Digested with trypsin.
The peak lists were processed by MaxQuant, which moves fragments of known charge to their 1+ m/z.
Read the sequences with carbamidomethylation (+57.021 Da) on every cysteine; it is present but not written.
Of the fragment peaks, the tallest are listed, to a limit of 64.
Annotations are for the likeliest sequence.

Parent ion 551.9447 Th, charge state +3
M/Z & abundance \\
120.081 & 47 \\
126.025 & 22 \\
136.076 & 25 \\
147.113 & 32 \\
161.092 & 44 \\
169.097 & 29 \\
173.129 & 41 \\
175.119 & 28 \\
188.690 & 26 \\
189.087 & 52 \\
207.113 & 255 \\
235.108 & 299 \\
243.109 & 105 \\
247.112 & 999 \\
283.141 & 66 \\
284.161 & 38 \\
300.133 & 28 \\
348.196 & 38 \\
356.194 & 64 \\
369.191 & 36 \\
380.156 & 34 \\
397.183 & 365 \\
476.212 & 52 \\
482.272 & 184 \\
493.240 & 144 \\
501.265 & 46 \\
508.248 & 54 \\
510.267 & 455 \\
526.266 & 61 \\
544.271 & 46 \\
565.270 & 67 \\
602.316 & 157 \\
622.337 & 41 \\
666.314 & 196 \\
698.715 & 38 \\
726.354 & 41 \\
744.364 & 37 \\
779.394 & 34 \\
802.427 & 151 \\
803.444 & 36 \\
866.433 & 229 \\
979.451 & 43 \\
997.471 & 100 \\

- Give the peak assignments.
  866.433 is y8 | 666.314 is y6 | 602.316 is y6-CH4SO | 802.427 is y8-CH4SO | 243.109 is int(GGQ) | 997.471 is y9 | 565.270 is y5 | 283.141 is y5^2 | 356.194 is int(IGGQ) | 526.266 is b6-H2O | 508.248 is y4 | 189.087 is b2 | 501.265 is y5-CH4SO | 544.271 is b6 | 161.092 is a2 | 979.451 is y9-H2O | 284.161 is b3-H2O | 779.394 is y7 | 147.113 is y1

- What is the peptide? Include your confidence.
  {"STIGGQIMSLTGM(+15.99)VDK": "99%"}